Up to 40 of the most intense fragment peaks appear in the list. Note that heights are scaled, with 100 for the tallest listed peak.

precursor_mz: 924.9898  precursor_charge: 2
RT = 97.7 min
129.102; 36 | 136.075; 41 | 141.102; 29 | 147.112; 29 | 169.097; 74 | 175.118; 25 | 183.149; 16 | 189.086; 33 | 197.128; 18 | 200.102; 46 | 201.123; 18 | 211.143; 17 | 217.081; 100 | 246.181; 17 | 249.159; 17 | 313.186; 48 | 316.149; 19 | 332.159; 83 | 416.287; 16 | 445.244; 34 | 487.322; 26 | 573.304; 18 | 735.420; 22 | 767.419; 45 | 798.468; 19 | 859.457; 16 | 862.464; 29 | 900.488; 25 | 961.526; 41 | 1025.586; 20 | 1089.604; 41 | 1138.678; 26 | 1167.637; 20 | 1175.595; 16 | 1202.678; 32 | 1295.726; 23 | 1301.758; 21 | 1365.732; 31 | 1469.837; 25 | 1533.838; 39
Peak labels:
y1-H2O 129.102
immonium Y 136.075
int. PA-CO 141.102
y1 147.112
int. PA 169.097
a2 189.086
int. VP 197.128
b2 217.081
y2 246.181
b3 316.149
int. PAY 332.159
y4 416.287
int. PAYL 445.244
y5 487.322
int. PAYLQ 573.304
y14-CH4SO^2 735.420
y14^2 767.419
y8-CH4SO 798.468
y8 862.464
y10 1089.604
y11-CH4SO 1138.678
y11 1202.678
y12 1365.732
y14-CH4SO 1469.837
y14 1533.838
Leading candidate: SEVPAYLQVM[Oxidation]DIAGLVK (confident, 99%)
PTMs: oxidation on M10
Calculated monoisotopic mass: 1847.9703 Da
Mass error: -2.8 ppm
Intensity explained: 71%
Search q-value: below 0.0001
Protein's organism: Phaeocystis antarctica
Residues whose order the peaks leave open: S1-E2, P4-A5, Q8-V9, M10-I12, G14-L15

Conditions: Origin (species): Phaeocystis antarctica. The study examines how the Antarctic haptophyte Phaeocystis antarctica responds to a matrix of iron and vitamin B12 conditions, testing whether it requires B12. Cultures were analysed by label-free shotgun proteomics with proteogenomics, which detected a B12-independent methionine synthase fusion protein (MetE-fusion). The sample was digested using trypsin. Instrument of acquisition: Q Exactive.